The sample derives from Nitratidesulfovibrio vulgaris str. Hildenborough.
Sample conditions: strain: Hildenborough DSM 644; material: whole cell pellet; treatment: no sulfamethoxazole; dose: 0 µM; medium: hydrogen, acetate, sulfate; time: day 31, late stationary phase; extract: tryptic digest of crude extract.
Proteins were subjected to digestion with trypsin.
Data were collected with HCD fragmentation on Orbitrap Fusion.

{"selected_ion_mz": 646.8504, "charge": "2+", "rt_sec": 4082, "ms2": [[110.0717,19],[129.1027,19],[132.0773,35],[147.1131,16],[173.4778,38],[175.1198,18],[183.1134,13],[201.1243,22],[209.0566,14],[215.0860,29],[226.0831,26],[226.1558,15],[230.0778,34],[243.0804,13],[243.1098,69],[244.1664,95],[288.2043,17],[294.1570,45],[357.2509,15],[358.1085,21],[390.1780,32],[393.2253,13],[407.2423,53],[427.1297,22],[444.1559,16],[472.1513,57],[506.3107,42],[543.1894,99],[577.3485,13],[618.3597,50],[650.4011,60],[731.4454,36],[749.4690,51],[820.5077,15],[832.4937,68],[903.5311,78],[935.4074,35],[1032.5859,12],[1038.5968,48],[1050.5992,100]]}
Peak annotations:
- 175.1198: y1 +R
- 618.3597: y6
- 731.4454: y7 +L
- 832.4937: y8 +T
- 903.5311: y9 +A
- 1050.5992: y10 +F
- 243.1098: b2 +NQ
- 390.1780: b3 +F
- 1032.5859: y10-H2O
- 226.0831: b2-NH3
Rank 1: NQFATLSATLAR - high
Precursor error: -1.7 ppm; Share of listed intensity explained: 33%; Cleavages seen: 6 of 11; Taxon: Nitratidesulfovibrio vulgaris; Order not shown by the fragments: N1-Q2, S7-A11